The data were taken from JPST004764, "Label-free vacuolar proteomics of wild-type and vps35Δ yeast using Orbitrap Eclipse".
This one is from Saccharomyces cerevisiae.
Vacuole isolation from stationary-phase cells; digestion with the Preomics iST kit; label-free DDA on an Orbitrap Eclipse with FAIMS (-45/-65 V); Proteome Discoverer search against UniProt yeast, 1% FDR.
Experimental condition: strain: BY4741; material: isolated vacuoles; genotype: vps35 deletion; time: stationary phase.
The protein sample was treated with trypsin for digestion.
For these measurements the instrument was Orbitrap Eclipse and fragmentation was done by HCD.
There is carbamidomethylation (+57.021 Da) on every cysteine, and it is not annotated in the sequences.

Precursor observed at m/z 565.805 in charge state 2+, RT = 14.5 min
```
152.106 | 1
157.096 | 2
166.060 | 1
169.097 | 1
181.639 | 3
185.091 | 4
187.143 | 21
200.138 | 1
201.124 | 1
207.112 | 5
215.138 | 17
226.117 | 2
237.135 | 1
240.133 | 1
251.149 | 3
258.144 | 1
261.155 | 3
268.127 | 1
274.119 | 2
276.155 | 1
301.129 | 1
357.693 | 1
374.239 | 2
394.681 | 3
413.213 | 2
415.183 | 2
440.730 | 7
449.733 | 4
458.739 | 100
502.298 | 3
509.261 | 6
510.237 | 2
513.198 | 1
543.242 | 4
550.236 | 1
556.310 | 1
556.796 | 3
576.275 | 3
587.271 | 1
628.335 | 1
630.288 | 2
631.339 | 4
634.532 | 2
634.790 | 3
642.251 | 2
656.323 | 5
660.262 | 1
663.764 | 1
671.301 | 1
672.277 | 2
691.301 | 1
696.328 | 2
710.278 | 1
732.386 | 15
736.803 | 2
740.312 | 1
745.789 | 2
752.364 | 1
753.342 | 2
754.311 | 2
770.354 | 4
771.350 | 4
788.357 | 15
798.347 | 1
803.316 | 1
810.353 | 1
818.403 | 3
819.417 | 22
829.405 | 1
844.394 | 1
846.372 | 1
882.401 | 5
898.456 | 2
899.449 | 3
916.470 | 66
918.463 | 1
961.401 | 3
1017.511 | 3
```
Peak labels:
261.155 y2 +NK
374.239 y3 +L
502.298 y4 +Q
631.339 y5 +E
732.386 y6 +T
819.417 y7 +S
916.470 y8 +P
458.739 y8^2
1017.511 y9 +T
509.261 y9^2
215.138 b2 +IT
357.693 y6-H2O^2
898.456 y8-H2O
899.449 y8-NH3
449.733 y8-H2O^2
187.143 a2
556.796 p-H2O^2
157.096 internal PS-CO
185.091 internal PS
415.183 internal PSTE
543.242 internal PSTEQ
656.323 internal PSTEQL
Top candidate: ITPSTEQLNK, probability 0.99
Modified residues: none | Monoisotopic mass: 1129.5979 Da | Intensity explained: 71% | Backbone bonds with an ion: 8 of 9 | Taxon: Saccharomyces cerevisiae | Order taken from the database: N9-K10
Probably co-isolated: GSFSGHDDVHNQHSEYLKPDYHEK, 5+, precursor 566.05. Ions: y2 276.155, y3 413.213, y4 576.275, y5 691.301, y6 788.357